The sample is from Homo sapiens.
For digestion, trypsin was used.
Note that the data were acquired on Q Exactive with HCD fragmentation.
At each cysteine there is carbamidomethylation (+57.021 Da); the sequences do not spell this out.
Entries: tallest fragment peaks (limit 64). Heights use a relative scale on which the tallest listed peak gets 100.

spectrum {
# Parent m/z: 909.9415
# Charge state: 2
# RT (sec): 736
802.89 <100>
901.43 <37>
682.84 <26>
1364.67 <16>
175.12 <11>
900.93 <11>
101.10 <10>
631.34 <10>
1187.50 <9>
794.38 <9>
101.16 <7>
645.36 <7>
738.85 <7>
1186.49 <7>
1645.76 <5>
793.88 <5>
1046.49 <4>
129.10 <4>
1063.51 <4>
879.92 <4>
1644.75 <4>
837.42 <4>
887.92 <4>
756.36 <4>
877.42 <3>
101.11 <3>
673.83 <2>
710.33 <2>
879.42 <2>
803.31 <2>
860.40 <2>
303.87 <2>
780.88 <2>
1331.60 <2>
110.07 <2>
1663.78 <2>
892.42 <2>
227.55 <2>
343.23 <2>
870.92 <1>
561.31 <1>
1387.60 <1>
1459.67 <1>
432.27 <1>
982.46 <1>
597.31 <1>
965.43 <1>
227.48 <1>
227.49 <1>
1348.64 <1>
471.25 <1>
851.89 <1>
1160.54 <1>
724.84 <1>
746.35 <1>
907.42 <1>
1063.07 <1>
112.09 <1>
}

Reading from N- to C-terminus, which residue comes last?
R, that is, arginine.

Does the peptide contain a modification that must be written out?
Negative.

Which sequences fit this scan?
- VDKGAGNNPEFEETRR (confidence 99%)

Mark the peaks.
802.89 [y14^2], 901.43 [precursor-NH3^2], 175.12 [y1], 900.93 [precursor-H2O^2], 794.38 [y14-NH3^2], 738.85 [y13^2], 1645.76 [b15 isotope], 793.88 [y14-H2O^2], 1046.49 [y8-NH3], 1063.51 [y8], 1644.75 [b15], 837.42 [y6], 756.36 [b8], 101.11 [imm. K], 710.33 [y12^2], 860.40 [y15^2], 1331.60 [y11-NH3], 561.31 [y4], 1387.60 [b13], 1459.67 [y13-NH3], 432.27 [y3], 982.46 [b10], 965.43 [b10-NH3], 1348.64 [y11], 471.25 [b5], 851.89 [y15-NH3^2], 1160.54 [y9-NH3], 112.09 [imm. R-NH3]

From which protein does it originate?
LIM domain-containing protein 1 (LIMD1, Q9UGP4), residues 31 to 46.

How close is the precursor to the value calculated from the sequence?
The expected m/z is 909.9401, making the error +1.5 ppm.

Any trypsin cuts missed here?
missed=2; after K3 and R15.